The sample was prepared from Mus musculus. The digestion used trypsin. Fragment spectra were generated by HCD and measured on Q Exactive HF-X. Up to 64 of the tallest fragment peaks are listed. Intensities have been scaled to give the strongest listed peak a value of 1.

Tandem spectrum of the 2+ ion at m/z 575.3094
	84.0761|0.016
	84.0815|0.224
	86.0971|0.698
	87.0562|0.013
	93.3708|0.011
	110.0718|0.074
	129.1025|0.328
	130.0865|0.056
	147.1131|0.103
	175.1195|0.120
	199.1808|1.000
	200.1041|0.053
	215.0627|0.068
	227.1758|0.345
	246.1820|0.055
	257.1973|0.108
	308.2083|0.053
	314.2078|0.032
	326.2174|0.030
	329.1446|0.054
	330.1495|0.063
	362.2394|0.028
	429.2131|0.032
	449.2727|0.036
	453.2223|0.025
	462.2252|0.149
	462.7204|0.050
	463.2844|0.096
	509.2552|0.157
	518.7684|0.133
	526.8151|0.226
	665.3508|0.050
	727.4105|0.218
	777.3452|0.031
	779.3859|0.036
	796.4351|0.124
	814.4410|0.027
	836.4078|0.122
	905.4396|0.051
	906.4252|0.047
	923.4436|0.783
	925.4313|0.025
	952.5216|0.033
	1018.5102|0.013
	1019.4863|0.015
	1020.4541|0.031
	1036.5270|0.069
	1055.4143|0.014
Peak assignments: a2 = 199.1808, y9 = 923.4436, Imm-L/I = 86.0971, b2 = 227.1758, y1-H2O = 129.1025, Imm-K-NH3 = 84.0815, y9++ = 462.2252, y10++ = 518.7684, y8 = 836.4078, y2-H2O = 257.1973, y1 = 147.1131, y10 = 1036.5270, y1-NH3 = 130.0865, y9-H2O = 905.4396, y6 = 665.3508, y9-NH3 = 906.4252, y7 = 779.3859, y4 = 449.2727, b3 = 314.2078, y3 = 362.2394, y9-H2O++ = 453.2223, y10-H2O = 1018.5102, Imm-N = 87.0562
Proposed sequence: LLSGNESSSKK
Match confidence: very strong, 99%
Modified residues: none
Formula: C47H84N14O19
Calculated monoisotopic mass: 1148.6037 Da
Intensity explained: 73%
Cleavages seen: 8 of 10
Taxon: Mus musculus
Measured neutral mass: 1148.604 Da
Residues the ladder does not order: E6-S7, S9-K10